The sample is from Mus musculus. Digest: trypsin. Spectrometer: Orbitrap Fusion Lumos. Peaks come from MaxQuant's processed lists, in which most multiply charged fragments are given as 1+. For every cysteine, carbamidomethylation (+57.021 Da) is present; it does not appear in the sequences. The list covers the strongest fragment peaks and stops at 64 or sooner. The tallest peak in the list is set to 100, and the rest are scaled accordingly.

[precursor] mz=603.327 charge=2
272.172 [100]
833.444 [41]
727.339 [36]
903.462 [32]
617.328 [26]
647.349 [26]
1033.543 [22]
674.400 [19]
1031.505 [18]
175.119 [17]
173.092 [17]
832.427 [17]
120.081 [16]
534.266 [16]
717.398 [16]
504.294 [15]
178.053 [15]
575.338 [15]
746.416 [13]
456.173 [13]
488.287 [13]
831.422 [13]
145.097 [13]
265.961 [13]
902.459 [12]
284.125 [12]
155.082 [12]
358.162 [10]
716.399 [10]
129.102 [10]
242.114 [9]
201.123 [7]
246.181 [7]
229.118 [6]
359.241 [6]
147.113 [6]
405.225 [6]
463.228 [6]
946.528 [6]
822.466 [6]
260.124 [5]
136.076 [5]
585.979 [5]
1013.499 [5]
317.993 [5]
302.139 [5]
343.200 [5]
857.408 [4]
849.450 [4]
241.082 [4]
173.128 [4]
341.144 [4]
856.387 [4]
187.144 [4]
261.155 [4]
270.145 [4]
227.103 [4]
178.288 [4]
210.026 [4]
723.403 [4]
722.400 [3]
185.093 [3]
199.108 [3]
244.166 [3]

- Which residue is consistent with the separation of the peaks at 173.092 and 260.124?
  The gap equals 87.032 and corresponds to serine (S), which has a residue mass of 87.032.

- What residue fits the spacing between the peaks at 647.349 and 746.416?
  Between the peaks lies a gap of 99.067, matching valine (V), for which the residue mass is 99.068.

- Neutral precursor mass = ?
  M = (m/z − 1.00728) × 2 = 1204.639 Da.

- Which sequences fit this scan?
  TASLSVLASNSR [very strong, 99%]

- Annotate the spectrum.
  {"175.119": "y1", "463.228": "y4", "534.266": "y5", "647.349": "y6", "746.416": "y7", "833.444": "y8", "946.528": "y9", "1033.543": "y10", "173.092": "b2", "260.124": "b3", "155.082": "b2-H2O", "242.114": "b3-H2O", "145.097": "a2"}

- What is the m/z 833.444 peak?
  The ion y8 gives the peak at m/z 833.444; it corresponds to the last 8 residues (SVLASNSR), charge 1+.